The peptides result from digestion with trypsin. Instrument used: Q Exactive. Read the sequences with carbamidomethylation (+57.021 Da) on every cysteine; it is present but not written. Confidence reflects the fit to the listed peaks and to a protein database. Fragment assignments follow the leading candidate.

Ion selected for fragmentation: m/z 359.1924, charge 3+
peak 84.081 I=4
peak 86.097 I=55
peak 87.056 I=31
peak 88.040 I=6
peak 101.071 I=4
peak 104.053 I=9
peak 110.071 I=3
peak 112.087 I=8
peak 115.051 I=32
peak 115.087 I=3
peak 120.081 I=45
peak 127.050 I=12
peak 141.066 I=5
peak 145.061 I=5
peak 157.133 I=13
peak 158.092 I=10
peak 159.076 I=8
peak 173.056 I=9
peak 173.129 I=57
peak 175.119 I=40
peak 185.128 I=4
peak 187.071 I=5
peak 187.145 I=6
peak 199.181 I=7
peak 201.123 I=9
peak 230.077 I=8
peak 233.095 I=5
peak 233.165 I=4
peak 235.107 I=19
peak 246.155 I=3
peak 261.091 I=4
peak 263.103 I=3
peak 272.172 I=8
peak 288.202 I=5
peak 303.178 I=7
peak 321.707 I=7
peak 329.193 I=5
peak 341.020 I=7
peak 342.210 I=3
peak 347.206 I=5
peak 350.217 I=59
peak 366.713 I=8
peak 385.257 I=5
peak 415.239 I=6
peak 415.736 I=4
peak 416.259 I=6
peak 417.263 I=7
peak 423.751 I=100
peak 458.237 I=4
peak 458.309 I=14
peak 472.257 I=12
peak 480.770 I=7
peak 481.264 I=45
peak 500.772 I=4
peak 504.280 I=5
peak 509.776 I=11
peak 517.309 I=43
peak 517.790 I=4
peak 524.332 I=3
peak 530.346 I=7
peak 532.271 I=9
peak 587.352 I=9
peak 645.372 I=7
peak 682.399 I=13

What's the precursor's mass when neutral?
1074.555 Da; that is (m/z − 1.00728) times 3.

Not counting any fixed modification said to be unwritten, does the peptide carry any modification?
No, there is none to report.

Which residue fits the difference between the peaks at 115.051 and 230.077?
That is a gap of 115.026, so it matches aspartate (D) (residue mass 115.027).

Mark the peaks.
- y1 +R, 175.119
- y2 +P, 272.172
- y3 +L, 385.257
- y5²⁺ +TR, 321.707
- y6²⁺ +G, 350.217
- y7²⁺ +F, 423.751
- y8²⁺ +D, 481.264
- y9²⁺ +G, 509.776
- b2 +GG, 115.051
- b3 +D, 230.077
- y1-NH3, 158.092
- y4-NH3, 524.332
- y6-NH3, 682.399
- y7-NH3²⁺, 415.239
- y8-H2O²⁺, 472.257
- y9-H2O²⁺, 500.772
- a2, 87.056
- internal-GT-H2O, 141.066
- internal-GD-CO, 145.061
- internal-GT, 159.076
- internal-GD, 173.056
- internal-DF-CO, 235.107
- internal-DF, 263.103
- L/I immonium, 86.097
- D immonium, 88.040
- R-NH3 immonium, 112.087
- F immonium, 120.081

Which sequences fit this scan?
GGDFGTRLPR (high, 99%)

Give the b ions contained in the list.
b2 and b3.

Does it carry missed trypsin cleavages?
The peptide has 1, after R7.